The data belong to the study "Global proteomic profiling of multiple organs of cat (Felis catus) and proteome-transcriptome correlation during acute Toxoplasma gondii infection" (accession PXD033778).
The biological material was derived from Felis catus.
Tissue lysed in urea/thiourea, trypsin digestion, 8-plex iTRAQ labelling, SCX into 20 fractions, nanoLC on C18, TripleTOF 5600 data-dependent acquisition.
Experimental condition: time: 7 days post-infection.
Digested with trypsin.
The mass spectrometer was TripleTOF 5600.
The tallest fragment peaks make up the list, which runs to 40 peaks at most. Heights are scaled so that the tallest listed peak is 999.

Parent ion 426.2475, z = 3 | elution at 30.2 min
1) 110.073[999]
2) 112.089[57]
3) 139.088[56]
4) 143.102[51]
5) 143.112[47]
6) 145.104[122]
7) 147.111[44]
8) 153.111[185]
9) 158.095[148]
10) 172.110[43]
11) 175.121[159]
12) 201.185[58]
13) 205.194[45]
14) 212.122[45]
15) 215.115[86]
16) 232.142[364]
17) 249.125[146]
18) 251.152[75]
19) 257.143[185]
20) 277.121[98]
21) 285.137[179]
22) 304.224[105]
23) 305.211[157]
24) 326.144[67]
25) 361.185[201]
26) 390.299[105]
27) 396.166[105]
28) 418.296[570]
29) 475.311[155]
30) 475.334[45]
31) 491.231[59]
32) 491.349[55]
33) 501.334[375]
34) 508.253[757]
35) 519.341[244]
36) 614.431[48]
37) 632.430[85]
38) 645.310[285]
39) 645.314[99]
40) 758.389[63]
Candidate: [iTRAQ8plex]-LTLHFEGR, probability 99%
PTMs: an iTRAQ 8-plex tag on the N-terminus
Elemental formula: C51[13C]7H93N16[15N]O15
Mass error: -2.8 ppm
Explained intensity: 78%
Cleavages seen: 7 of 7
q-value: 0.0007
From protein: Protein-glutamine gamma-glutamyltransferase 2 (TGM2, A0ABI7XYT1)
Protein positions: 70-77
Protein's organism: Felis catus
Residues the ladder does not order: none
Assigned peaks: 110.073 is Imm-H, 508.253 is y4+, 418.296 is b1+, 501.334 is b2-H2O+, 232.142 is y2+, 645.310 is y5+, 519.341 is b2+, 361.185 is y3+, 285.137 is int. HF, 175.121 is y1+, 305.211 is tag ion, 158.095 is y1-NH3+, 249.125 is int. FE-CO, 390.299 is a1+, 277.121 is int. FE, 215.115 is y2-NH3+, 632.430 is b3+, 251.152 is int. LH, 758.389 is y6+, 491.231 is y4-NH3+, 112.089 is Imm-R-NH3, 491.349 is a2+